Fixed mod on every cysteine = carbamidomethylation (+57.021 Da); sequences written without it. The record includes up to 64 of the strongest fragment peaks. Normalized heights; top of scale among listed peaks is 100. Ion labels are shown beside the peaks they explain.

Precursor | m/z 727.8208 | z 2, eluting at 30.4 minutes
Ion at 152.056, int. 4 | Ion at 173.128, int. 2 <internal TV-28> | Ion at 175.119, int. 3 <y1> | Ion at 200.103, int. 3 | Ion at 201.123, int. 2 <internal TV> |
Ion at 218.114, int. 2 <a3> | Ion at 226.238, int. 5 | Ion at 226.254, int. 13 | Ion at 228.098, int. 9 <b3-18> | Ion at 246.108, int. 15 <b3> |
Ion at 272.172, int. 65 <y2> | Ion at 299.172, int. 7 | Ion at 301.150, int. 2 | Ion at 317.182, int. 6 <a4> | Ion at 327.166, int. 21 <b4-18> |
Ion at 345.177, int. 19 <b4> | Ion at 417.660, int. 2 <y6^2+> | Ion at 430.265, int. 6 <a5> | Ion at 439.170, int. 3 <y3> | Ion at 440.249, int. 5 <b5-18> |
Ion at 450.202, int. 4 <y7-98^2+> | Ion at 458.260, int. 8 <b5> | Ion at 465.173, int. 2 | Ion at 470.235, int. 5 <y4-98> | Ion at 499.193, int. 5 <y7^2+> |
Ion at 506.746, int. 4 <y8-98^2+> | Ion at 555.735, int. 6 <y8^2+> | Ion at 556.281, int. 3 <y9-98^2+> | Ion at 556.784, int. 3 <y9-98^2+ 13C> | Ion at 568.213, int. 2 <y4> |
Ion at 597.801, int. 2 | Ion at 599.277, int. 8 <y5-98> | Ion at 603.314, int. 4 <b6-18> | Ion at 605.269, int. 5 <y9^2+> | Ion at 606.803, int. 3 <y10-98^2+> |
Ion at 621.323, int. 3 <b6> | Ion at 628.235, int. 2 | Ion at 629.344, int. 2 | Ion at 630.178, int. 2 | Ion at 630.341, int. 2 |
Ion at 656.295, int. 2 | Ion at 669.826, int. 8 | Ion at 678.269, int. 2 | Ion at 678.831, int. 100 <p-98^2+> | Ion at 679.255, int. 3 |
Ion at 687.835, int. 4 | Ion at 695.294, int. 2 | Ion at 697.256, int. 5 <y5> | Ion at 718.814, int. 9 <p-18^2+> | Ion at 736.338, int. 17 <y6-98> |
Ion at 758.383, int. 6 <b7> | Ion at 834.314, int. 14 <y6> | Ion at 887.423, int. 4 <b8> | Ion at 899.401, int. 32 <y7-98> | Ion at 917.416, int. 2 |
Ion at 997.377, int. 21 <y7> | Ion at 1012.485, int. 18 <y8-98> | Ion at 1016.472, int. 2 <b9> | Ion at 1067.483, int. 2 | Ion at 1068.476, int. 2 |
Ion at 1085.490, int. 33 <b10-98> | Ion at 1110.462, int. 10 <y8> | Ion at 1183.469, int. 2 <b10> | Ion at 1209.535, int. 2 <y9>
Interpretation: SGTVIYHEES[+79.9663]PR
Certainty: very high, 99%
Mods: phosphorylation on S10; Calculated mass: 1453.6239 Da; Matched intensity: 88%; Bonds covered: 9 of 11; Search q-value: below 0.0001; Neutral mass: 1453.627 Da

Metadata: The sample originates from Arabidopsis thaliana. Conditions of this sample: strain: Col-0; genotype: wild type; material: root; treatment: abscisic acid (ABA); dose: 50 µM; time: 0 min; extract: phosphopeptide enrichment (HAMMOC). Enzyme: trypsin. Data were collected with HCD fragmentation on Q Exactive.